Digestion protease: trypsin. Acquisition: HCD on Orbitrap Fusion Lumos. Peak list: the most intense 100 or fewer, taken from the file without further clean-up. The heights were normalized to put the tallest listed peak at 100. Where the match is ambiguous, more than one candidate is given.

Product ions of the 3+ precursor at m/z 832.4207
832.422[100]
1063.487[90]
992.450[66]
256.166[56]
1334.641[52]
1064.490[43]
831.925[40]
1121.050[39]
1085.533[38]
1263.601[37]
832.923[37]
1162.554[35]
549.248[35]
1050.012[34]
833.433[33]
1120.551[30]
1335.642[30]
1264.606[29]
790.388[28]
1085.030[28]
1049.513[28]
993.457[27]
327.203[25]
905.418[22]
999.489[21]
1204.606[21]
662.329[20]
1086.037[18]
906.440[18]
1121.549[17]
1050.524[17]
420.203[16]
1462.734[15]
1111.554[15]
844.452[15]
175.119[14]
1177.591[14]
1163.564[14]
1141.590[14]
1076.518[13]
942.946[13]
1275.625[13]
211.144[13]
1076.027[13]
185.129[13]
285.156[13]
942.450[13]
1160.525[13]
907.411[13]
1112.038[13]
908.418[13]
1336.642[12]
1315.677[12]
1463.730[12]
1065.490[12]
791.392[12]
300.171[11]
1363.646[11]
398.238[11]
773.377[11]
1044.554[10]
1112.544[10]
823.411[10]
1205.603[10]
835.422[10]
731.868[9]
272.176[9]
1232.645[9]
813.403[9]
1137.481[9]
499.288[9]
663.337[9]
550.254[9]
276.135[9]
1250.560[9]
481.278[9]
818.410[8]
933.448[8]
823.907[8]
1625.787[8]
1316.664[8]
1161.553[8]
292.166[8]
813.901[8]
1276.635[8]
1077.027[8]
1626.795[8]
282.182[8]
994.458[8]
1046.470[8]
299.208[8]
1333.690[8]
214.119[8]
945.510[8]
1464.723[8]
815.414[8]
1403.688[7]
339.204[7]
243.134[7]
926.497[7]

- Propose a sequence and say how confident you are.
  AALAATLEEYKATVASDQIEMNR (firm, 99%)

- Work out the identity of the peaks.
  175.119 y(1)+, 420.203 y(3)+, 549.248 y(4)+, 662.329 y(5)+, 790.388 y(6)+, 905.418 y(7)+, 992.450 y(8)+, 1063.487 y(9)+, 1162.554 y(10)+, 1263.601 y(11)+, 1334.641 y(12)+, 1462.734 y(13)+, 731.868 y(13)++, 1625.787 y(14)+, 813.403 y(14)++, 942.450 y(16)++, 1049.513 y(18)++, 1085.030 y(19)++, 1120.551 y(20)++, 256.166 b(3)+, 327.203 b(4)+, 398.238 b(5)+, 499.288 b(6)+, 1232.645 b(12)+, 1333.690 b(13)+, 933.448 y(16)-H2O++, 1076.027 y(19)-H2O++, 1111.554 y(20)-H2O++, 1112.038 y(20)-NH3++, 481.278 b(6)-H2O+, 1316.664 b(13)-NH3+, 299.208 a(4)+, 832.422 precursor+++, 185.129 AL internal, 243.134 LE internal, 292.166 YK internal, 550.254 EEYK internal, 663.337 y(5)+ iso1, 791.392 y(6)+ iso1, 813.901 y(14)++ iso1, 942.946 y(16)++ iso1, 993.457 y(8)+ iso1, 994.458 y(8)+ iso2, 1050.012 y(18)++ iso1, 1064.490 y(9)+ iso1, 1065.490 y(9)+ iso2, 1085.533 y(19)++ iso1, 1086.037 y(19)++ iso2, 1112.544 y(20)-NH3++ iso1, 1121.050 y(20)++ iso1, 1121.549 y(20)++ iso2, 1163.564 y(10)+ iso1, 1264.606 y(11)+ iso1, 1335.642 y(12)+ iso1, 1336.642 y(12)+ iso2, 1463.730 y(13)+ iso1, 1464.723 y(13)+ iso2, 1626.795 y(14)+ iso1

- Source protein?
  Cytospin-A (SPECC1L, Q69YQ0), residues 556 to 578.

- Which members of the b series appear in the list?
  b3, b4, b5, b6, b12 and b13.

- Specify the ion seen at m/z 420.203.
  The m/z 420.203 peak is y(3)+, meaning the last 3 residues (MNR), charge 1+.

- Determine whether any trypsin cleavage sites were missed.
  1, namely after K11.